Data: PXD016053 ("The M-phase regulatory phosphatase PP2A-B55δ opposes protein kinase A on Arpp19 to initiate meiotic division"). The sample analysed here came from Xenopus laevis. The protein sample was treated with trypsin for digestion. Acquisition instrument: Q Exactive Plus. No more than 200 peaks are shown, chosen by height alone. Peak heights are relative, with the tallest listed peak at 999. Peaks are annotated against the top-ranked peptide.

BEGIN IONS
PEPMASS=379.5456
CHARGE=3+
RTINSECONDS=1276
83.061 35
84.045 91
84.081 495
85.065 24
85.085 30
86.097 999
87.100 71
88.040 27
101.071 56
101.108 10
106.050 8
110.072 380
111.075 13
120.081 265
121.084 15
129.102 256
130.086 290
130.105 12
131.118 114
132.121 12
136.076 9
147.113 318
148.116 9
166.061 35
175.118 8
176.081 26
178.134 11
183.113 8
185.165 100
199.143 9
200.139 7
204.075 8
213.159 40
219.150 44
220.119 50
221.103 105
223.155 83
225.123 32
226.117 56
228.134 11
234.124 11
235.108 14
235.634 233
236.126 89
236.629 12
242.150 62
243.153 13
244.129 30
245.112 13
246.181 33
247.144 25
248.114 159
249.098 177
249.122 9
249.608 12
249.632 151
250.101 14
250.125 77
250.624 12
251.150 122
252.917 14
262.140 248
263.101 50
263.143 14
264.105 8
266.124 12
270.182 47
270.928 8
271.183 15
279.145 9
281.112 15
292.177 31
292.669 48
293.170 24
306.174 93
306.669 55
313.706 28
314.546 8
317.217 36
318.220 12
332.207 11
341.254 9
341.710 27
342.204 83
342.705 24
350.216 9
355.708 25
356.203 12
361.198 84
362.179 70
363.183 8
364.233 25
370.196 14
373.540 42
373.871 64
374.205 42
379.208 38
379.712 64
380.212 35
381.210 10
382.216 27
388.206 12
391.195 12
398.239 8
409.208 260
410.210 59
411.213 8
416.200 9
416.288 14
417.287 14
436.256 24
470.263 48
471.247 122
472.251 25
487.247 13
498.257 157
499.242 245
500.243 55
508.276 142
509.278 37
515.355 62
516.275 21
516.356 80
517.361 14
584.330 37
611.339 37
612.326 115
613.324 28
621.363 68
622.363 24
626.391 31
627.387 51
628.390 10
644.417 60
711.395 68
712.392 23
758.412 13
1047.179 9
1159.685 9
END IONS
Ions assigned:
84.05  imm(Q-NH3)
84.08  imm(K-NH3)
85.09  imm(K-NH3) isotope
86.10  imm(L/I)
87.10  imm(L/I) isotope
88.04  imm(D)
101.07  a1
101.11  imm(K)
110.07  imm(H)
111.08  imm(H) isotope
120.08  imm(F)
121.08  imm(F) isotope
129.10  y1-H2O
130.09  y1-NH3
130.11  y1-H2O isotope
147.11  y1
148.12  y1 isotope
185.17  internal LV-CO
213.16  internal LV
219.15  internal VF-CO
223.16  internal HL-CO
235.11  internal FD-CO
244.13  y2-H2O
245.11  y2-NH3
247.14  internal VF
248.11  b2-H2O
249.10  b2-NH3
249.63  b4-H2O^2+
250.13  b4-NH3^2+
251.15  internal HL
262.14  y2
263.10  internal FD
263.14  y2 isotope
264.11  internal FD isotope
266.12  b2
306.17  b5-H2O^2+
306.67  b5-NH3^2+
350.22  internal HLV
355.71  b6-H2O^2+
356.20  b6-NH3^2+
361.20  b3-H2O
362.18  b3-NH3
363.18  b3-NH3 isotope
364.23  internal LHL
373.54  p-H2O^3+
373.87  p-NH3^3+
374.21  p-NH3^3+ isotope
388.21  internal HLH
391.20  y3-H2O
409.21  y3
410.21  y3 isotope
411.21  y3 2nd isotope
436.26  y7^2+
487.25  b8-NH3^2+
498.26  b4-H2O
499.24  b4-NH3
500.24  b4-NH3 isotope
508.28  y4
509.28  y4 isotope
516.28  b4
611.34  b5-H2O
612.33  b5-NH3
613.32  b5-NH3 isotope
621.36  y5
622.36  y5 isotope
711.40  b6-NH3
712.39  b6-NH3 isotope
758.41  y6
Call: QHLHLVFDK
Probability correct: 0.99
Mass error: +1.0 ppm | Share of listed intensity explained: 74% | Cleavages seen: 7 of 8 | Neutral mass: 1135.615 Da | Order not shown by the fragments: Q1-H2